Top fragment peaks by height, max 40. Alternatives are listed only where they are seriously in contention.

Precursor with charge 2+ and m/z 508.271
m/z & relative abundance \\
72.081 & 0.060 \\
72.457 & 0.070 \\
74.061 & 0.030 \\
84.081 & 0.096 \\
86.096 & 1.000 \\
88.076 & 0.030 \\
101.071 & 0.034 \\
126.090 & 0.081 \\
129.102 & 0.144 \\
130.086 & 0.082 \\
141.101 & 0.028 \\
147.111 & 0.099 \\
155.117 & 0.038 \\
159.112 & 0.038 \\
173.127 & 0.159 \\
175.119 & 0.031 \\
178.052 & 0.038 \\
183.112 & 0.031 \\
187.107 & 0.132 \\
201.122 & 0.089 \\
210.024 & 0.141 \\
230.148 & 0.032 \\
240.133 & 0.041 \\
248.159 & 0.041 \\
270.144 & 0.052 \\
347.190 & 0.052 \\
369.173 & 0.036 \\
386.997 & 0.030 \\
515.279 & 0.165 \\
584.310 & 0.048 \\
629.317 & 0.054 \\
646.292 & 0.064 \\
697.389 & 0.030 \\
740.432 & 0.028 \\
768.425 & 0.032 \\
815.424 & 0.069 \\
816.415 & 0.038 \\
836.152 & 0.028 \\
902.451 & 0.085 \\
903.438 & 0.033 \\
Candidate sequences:
* ISSVNPAAEK (0.99)
PTMs: none | Elemental formula: C43H74N12O16 | Monoisotopic mass: 1014.5346 Da | Source protein: DNA-binding protein Fis / transcriptional regulator, Fis family (NITMOv2_0458, A0A0K2G7P6) | Organism: Nitrospira moscoviensis | Observed mass: 1014.527 Da | Order not shown by the fragments: S3-V4, P6-A7, A8-E9
Fragment annotation: 72.081 is imm(V), 84.081 is imm(K-NH3), 86.096 is imm(L/I), 129.102 is y1-H2O, 130.086 is y1-NH3, 147.111 is y1, 159.112 is int(SV-CO), 173.127 is a2, 183.112 is b2-H2O, 187.107 is int(SV), 201.122 is b2, 240.133 is int(PAA), 270.144 is b3-H2O, 347.190 is y3, 369.173 is int(PAAE), 515.279 is y5, 629.317 is y6, 815.424 is y8, 902.451 is y9

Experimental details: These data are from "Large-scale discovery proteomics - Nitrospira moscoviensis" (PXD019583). The sample analysed here came from Nitrospira moscoviensis. Sample details: run type: fraction series; strain: M-1; genome: NZ_CP011801.1; material: cells; medium: NOB mineral salts medium with nitrite; setting: membrane bioreactor, steady state; extract: soluble protein fraction, high pH reversed-phase fractionated; fraction: high pH fraction 2. Digest: trypsin. Instrument: Q Exactive.